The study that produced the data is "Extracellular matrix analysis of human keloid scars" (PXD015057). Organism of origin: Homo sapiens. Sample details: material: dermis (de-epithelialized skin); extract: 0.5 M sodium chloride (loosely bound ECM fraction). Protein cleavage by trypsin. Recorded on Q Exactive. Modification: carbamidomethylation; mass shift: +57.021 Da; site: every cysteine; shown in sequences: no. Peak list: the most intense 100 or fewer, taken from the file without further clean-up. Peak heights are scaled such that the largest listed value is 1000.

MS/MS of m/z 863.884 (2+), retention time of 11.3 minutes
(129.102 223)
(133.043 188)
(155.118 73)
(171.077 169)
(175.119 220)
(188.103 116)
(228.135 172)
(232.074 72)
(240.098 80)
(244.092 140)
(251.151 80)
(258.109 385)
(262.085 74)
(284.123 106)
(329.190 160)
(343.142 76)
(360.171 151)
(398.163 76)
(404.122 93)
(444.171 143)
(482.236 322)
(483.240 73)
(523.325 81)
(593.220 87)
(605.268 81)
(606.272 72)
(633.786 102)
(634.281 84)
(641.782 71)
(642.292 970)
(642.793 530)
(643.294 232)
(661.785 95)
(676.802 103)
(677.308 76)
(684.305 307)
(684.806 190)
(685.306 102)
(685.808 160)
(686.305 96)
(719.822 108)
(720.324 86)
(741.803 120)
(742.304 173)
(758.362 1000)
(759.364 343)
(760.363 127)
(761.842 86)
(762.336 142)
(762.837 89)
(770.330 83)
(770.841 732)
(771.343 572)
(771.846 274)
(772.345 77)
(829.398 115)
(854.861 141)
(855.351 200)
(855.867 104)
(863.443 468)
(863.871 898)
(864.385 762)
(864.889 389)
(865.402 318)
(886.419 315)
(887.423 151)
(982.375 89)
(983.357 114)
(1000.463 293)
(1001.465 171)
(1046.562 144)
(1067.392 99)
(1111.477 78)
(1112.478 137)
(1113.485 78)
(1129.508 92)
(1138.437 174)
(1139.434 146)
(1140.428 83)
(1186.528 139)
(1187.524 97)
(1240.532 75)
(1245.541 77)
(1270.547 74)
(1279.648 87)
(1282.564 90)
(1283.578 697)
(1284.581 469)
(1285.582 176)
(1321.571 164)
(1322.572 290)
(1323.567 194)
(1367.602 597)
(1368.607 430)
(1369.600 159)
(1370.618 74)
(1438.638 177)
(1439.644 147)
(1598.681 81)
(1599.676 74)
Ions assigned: 175.119 [y1 +R]; 482.236 [y4 +GSY]; 1112.478 [y9]; 1270.547 [y11 +GT]; 1367.602 [y12 +P]; 684.305 [y12(2+)]; 1438.638 [y13 +A]; 719.822 [y13(2+)]; 1598.681 [y14 +C]; 360.171 [b3 +KCA]; 1245.541 [b11]; 343.142 [b3-17]; 133.043 [Imm-C(cam)]; 483.240 [y4+i]; 684.806 [y12(2+)+i]; 685.306 [y12(2+)+2i]; 685.808 [y12(2+)+3i]; 720.324 [y13(2+)+i]; 1113.485 [y9+i]; 1368.607 [y12+i]; 1369.600 [y12+2i]; 1439.644 [y13+i]; 1599.676 [y14+i]
Best match: KCAPGTCQNLDGSYR [near certain]
Calculated monoisotopic mass: 1725.7563 Da
Share of listed intensity explained: 20%
Backbone bonds with an ion: 7 of 14
Source protein: Fibrillin-1 (FBN1, P35555)
Species: Homo sapiens